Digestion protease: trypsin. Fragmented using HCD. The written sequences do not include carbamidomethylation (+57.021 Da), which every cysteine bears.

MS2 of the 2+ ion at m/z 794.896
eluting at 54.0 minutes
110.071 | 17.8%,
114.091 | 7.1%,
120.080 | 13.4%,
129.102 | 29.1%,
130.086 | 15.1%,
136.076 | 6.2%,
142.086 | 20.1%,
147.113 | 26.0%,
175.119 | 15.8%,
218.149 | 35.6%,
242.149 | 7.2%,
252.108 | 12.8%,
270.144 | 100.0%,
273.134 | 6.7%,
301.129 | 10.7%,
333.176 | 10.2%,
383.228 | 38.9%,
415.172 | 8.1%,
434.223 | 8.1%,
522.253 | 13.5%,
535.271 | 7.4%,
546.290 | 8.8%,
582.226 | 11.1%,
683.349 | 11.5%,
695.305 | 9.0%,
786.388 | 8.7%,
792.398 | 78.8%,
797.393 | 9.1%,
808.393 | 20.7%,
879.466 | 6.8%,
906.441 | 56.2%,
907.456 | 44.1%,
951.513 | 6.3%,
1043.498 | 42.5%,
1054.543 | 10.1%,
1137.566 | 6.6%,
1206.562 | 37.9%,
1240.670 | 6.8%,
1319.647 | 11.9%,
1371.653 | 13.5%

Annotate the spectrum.
175.119 (y_1 +R), 792.398 (y_7), 906.441 (y_8 +N), 1043.498 (y_9 +H), 522.253 (y_9(2+)), 1206.562 (y_10 +Y), 1319.647 (y_11 +I), 142.086 (b_1 +(+42.01)-V), 270.144 (b_2 +Q), 383.228 (b_3 +I), 546.290 (b_4 +Y), 683.349 (b_5 +H), 797.393 (b_6 +N), 114.091 (a_1), 242.149 (a_2), 786.388 (parent-17(2+)), 252.108 (internal HN), 273.134 (internal YH-28), 301.129 (internal YH), 415.172 (internal YHN), 110.071 (immonium H), 120.080 (immonium F), 136.076 (immonium Y)

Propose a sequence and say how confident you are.
* (+42.01)-VQIYHNPTANSFR (confidence 0.99)

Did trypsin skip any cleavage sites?
No missed cleavages.

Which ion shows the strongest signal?
m/z 270.144 corresponds to b_2, i.e. the first 2 residues (VQ), charge 1+.